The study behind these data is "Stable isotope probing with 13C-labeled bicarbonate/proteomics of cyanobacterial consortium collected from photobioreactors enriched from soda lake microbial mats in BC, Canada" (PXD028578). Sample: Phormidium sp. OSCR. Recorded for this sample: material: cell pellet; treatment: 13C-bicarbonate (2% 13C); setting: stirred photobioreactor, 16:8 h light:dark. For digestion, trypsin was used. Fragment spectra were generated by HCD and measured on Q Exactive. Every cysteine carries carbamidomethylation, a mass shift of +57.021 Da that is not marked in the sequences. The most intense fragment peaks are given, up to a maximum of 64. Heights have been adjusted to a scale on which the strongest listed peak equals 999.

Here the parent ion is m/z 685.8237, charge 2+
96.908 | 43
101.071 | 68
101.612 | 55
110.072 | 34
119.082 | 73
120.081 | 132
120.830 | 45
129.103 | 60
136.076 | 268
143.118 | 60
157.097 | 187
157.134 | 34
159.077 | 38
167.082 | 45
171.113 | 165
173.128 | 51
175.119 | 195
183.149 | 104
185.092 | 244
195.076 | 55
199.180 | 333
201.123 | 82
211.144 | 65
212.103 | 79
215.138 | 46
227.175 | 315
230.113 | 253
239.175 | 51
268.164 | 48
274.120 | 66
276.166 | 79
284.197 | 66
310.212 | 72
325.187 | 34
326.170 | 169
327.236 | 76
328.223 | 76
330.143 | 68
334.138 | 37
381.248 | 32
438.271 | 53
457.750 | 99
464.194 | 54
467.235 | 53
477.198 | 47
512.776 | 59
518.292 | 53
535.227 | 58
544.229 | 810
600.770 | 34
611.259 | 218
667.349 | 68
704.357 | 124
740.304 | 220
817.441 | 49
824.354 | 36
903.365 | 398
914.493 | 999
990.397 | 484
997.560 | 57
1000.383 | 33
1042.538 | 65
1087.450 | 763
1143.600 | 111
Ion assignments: 175.119 [y1 +R], 464.194 [y3 +CE], 611.259 [y4 +F], 740.304 [y5 +E], 903.365 [y6 +Y], 990.397 [y7 +S], 1087.450 [y8 +P], 544.229 [y8^2], 600.770 [y9^2 +L], 171.113 [b2 +LG], 284.197 [b3 +L], 381.248 [b4 +P], 535.227 [y8-18^2], 143.118 [a2], 157.097 [int. PS-28], 167.082 [int. PS-18], 183.149 [int. LP-28], 185.092 [int. PS], 211.144 [int. LP], 268.164 [int. GLP], 477.198 [int. PSYE], 120.081 [imm(F)], 136.076 [imm(Y)]
Assignment: LGLPSYEFCER
How sure: 0.99
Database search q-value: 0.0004